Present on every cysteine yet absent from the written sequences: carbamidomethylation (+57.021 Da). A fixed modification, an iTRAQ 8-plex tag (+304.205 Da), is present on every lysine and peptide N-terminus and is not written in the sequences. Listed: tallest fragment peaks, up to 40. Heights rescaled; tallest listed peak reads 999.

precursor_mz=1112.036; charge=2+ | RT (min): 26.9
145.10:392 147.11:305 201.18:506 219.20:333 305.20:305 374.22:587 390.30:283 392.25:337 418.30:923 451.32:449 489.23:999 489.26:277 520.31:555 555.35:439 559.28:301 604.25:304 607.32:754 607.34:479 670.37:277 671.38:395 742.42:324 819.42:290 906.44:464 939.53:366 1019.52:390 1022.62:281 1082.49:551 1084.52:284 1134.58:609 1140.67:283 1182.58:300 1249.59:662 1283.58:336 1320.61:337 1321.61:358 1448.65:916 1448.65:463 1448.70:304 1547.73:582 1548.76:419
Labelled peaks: {"392.25": "b1 +S", "520.31": "b2 +Q", "607.34": "b3 +S", "819.42": "b5 +PD", "906.44": "b6 +S", "1019.52": "b7 +L", "1134.58": "b8 +D", "1249.59": "b9 +D", "1320.61": "b10 +A", "1448.70": "b11 +Q", "1547.73": "b12 +V", "1321.61": "b10 iso1"}
Matches:
- SQSPDSLDDAQVSEGTLAV [secure]
Molecular formula: C85[13C]7H151N24[15N]O38
Calculated mass: 2222.0857 Da
Bond coverage: 11 of 18
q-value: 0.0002

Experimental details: The sample was taken from Arachis hypogaea. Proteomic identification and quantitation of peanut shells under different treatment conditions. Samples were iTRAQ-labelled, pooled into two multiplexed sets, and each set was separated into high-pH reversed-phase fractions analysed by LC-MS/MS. Sample conditions: run type: fraction series; material: shell; extract: high-pH reversed-phase peptide fraction; itraq channels: mixed treatment conditions. For digestion, trypsin was used. Tandem mass spectra were obtained on TripleTOF 5600.